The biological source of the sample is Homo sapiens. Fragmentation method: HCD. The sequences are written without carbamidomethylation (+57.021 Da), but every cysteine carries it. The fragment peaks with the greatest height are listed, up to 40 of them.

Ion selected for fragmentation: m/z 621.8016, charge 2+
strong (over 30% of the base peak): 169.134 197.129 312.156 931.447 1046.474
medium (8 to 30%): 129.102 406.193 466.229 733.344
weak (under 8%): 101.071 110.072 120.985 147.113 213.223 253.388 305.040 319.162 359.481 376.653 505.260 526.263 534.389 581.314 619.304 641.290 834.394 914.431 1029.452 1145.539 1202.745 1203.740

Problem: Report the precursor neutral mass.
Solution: Taking the proton mass 1.00728 off the m/z and then multiplying by 2 gives 1241.589 Da.

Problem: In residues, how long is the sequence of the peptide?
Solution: 12 residues long.

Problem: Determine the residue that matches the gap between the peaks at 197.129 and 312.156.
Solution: The interval measures 115.027 and matches aspartate (D), residue mass 115.027.

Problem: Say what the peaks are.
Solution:
169.134 a2
931.447 y9
312.156 b3
1046.474 y10
197.129 b2
733.344 y7
406.193 y4
129.102 y1-18
466.229 y9^2
619.304 y6
834.394 y8
147.113 y1
526.263 internal-PTNNV
319.162 y3
1145.539 y11
1029.452 y10-17
505.260 y5

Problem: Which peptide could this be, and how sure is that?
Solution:
* PVDPTNNVSGDK, probability 99%

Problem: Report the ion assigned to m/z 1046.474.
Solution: The ion y10 gives the peak at m/z 1046.474; it corresponds to the last 10 residues (DPTNNVSGDK), charge 1+.